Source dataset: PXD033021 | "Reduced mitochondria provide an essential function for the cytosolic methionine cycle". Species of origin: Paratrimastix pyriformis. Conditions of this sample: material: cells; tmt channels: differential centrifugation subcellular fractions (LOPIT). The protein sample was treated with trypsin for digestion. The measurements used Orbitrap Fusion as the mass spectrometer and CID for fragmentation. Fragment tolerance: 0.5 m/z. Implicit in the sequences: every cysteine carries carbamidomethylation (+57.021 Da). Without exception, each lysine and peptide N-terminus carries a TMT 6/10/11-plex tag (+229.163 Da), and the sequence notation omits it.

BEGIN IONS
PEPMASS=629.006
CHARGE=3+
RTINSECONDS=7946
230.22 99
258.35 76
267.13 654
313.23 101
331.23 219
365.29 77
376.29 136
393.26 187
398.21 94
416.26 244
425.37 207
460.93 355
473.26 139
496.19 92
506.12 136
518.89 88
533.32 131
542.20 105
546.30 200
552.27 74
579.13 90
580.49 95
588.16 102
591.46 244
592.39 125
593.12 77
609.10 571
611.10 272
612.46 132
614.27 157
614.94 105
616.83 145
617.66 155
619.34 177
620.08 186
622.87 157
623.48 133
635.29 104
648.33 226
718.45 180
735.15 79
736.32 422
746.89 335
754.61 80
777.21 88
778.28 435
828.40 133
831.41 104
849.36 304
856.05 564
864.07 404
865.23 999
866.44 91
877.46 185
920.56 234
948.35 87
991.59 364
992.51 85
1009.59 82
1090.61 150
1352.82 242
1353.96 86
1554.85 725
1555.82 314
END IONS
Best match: YLETLAAVFDSDRR - 0.99
Calculated mass: 1883.9944 Da; Bond coverage: 11 of 13; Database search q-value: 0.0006; Protein: Pyruvate:ferredoxin oxidoreductase (PAPYR_7937, A0ABQ8UEB4); Location: 376-389; Species: Paratrimastix pyriformis; Order not shown by the fragments: L2-E3, S11-D12
Fragment matches: 258.35 -> y4-H2O++ | 267.13 -> y4++ | 313.23 -> y2-H2O | 331.23 -> y2 | 365.29 -> a1 | 393.26 -> b1 | 398.21 -> y6++ | 425.37 -> b5++ | 460.93 -> y12+++ or b6++ | 496.19 -> b7++ | 518.89 -> y9++ | 533.32 -> y4 | 546.30 -> b8++ | 616.83 -> y11-H2O++ | 619.34 -> b9++ | 635.29 -> b3 | 648.33 -> y5 | 718.45 -> b4-H2O | 736.32 -> b4 | 746.89 -> y13++ | 778.28 -> b12++ | 831.41 -> b5-H2O | 856.05 -> b13++ | 877.46 -> y7-NH3 | 920.56 -> b6 | 991.59 -> b7 | 992.51 -> b7 iso1 | 1090.61 -> b8 | 1352.82 -> b10 | 1353.96 -> b10 iso1 | 1554.85 -> b12 | 1555.82 -> b12 iso1